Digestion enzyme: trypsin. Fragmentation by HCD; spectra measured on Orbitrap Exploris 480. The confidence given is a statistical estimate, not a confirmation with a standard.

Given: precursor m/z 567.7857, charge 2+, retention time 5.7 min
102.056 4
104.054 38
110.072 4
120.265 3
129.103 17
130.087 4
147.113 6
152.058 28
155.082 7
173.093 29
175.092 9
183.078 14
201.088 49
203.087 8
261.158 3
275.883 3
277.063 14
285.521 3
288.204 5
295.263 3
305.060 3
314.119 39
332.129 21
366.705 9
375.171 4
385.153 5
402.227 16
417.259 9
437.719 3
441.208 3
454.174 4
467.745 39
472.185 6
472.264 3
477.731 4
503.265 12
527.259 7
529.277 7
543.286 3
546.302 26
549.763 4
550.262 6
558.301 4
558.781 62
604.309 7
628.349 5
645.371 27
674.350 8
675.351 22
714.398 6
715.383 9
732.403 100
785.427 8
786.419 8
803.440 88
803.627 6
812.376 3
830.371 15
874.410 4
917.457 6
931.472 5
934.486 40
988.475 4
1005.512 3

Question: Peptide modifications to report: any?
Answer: None.

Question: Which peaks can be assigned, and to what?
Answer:
* 147.113 = y1 +K
* 261.158 = y2 +N
* 417.259 = y3 +R
* 546.302 = y4 +E
* 645.371 = y5 +V
* 732.403 = y6 +S
* 366.705 = y6++
* 803.440 = y7 +A
* 402.227 = y7++
* 934.486 = y8 +M
* 467.745 = y8++
* 1005.512 = y9 +A
* 503.265 = y9++
* 201.088 = b2 +EA
* 332.129 = b3 +M
* 874.410 = b8
* 129.103 = y1-H2O
* 130.087 = y1-NH3
* 529.277 = y4-NH3
* 628.349 = y5-NH3
* 714.398 = y6-H2O
* 715.383 = y6-NH3
* 785.427 = y7-H2O
* 786.419 = y7-NH3
* 917.457 = y8-NH3
* 183.078 = b2-H2O
* 314.119 = b3-H2O
* 385.153 = b4-H2O
* 472.185 = b5-H2O
* 102.056 = a1
* 173.093 = a2
* 558.781 = prec-H2O++
* 175.092 = int. AM-CO
* 203.087 = int. AM
* 104.054 = M immonium

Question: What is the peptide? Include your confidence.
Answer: EAMASVERNK (confidence 0.99)

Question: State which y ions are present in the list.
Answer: y1, y2, y3, y4, y5, y6, y7, y8 and y9.